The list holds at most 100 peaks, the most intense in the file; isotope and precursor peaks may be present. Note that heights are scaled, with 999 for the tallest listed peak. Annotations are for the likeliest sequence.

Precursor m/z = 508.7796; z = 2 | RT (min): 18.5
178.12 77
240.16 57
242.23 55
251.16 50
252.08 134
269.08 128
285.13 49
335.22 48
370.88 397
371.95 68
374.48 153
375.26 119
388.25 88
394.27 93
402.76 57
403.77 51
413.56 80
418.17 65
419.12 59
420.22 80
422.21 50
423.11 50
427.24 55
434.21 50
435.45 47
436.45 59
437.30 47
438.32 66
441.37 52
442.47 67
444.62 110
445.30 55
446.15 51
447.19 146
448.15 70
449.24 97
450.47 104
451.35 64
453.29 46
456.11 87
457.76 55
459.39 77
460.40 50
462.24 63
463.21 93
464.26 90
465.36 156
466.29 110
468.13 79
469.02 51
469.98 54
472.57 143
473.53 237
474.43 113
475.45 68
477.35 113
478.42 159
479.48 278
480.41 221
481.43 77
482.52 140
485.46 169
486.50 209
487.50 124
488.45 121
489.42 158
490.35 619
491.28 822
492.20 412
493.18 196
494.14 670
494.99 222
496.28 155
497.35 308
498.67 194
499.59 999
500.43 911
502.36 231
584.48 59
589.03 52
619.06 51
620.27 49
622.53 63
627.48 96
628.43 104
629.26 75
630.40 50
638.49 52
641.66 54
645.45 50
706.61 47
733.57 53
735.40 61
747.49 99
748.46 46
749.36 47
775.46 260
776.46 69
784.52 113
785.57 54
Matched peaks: none made
Suggested sequence: no confident match
Observed mass: 1015.545 Da

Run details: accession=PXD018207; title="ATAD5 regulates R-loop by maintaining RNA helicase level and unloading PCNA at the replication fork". Species of origin: Homo sapiens. HEK293T nuclear extracts, Strep-Tactin pull-down of Strep-tagII-ATAD5, desthiobiotin elution, SDS-PAGE, in-gel trypsin digestion; EASY-nLC 1200 with PepMap C18 column, Orbitrap Fusion Lumos MS/MS. Conditions of this sample: strain: HEK293T; material: nuclear extract; treatment: bait Strep-tagII-ATAD5; extract: Strep-Tactin pull-down. The enzyme used for digestion was trypsin. Spectra were acquired by CID fragmentation; the instrument was Orbitrap Fusion Lumos. MS2 resolution: low (0.5 m/z tolerance).